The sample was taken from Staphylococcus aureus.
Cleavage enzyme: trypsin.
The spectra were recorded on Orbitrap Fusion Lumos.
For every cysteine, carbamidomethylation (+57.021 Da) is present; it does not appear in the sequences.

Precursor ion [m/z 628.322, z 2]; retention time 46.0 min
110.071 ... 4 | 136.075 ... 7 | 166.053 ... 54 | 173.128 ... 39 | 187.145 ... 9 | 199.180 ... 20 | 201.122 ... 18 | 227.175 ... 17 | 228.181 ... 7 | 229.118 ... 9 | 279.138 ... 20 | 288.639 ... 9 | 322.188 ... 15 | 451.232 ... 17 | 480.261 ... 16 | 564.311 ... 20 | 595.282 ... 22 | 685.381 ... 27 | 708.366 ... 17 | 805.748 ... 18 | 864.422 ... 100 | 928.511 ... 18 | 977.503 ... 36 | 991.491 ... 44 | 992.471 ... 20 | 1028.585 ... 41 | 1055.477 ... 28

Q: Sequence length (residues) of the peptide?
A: Residues: 11.

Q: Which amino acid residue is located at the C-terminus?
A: Methionine, M.

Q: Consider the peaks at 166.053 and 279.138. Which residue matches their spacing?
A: A gap of 113.085 fits leucine or isoleucine (L/I), residue mass 113.084.

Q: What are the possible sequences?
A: LAHEINADLIM(ox)
Confidence: near certain, 99%

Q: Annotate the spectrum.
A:
110.071  H immonium
166.053  y1
199.180  internal-LI-CO
201.122  internal-DL-CO
227.175  internal-LI
229.118  internal-DL
279.138  y2
322.188  b3
451.232  b4
564.311  b5
864.422  b8
977.503  b9